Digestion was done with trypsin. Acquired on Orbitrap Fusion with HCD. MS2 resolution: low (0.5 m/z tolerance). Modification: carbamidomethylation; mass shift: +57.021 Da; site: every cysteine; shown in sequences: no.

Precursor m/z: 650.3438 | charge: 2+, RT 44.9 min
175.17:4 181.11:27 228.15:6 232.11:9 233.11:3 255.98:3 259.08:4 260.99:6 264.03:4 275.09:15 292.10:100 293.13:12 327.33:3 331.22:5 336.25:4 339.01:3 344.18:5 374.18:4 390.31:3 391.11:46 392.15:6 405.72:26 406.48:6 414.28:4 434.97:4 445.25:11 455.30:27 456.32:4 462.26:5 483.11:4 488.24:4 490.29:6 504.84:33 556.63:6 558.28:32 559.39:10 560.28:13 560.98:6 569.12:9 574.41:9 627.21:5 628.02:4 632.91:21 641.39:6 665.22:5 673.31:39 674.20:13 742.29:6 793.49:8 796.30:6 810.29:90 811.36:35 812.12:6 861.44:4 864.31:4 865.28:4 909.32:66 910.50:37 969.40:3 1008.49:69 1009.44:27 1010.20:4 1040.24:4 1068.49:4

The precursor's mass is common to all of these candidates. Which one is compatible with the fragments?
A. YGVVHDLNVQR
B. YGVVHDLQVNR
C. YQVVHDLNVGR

The answer is C, YQVVHDLNVGR. The counts of b and y ions that match are 5 for A, 6 for B and 20 for C.

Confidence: 99%
Assigned peaks: y1 175.17; y2 232.11; a2 264.03; b2-NH3 275.09; b2 292.10; y3 331.22; b3-NH3 374.18; b3 391.11; b3 isotope 392.15; y7 2+ 405.72; y4 445.25; y8 2+ 455.30; a4 462.26; b4 490.29; y9 2+ 504.84; y5 558.28; y5 isotope 559.39; y10-H2O 2+ or y10-NH3 2+ 560.28; y10 2+ 569.12; b5 627.21; precursor-H2O 2+ 641.39; y6 673.31; y6 isotope 674.20; b6 742.29; y7 810.29; y7 isotope 811.36; y8 909.32; y8 isotope 910.50; b8 969.40; y9 1008.49; y9 isotope 1009.44; b9 1068.49